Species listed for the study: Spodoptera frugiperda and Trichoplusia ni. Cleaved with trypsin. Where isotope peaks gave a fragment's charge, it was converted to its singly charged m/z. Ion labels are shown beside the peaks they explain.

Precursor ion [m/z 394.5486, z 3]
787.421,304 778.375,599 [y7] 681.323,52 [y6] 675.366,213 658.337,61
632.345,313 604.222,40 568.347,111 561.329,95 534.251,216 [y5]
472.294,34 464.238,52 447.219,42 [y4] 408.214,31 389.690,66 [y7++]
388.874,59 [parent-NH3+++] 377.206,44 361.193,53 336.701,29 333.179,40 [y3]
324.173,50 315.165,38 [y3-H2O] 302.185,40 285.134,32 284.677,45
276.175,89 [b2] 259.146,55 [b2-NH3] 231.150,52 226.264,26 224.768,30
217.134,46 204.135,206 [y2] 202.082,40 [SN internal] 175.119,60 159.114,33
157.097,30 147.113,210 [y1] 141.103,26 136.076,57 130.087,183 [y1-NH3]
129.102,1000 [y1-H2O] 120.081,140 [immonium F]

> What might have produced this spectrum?
1. KFKPFSNEGK (99%)

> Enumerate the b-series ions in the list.
b2.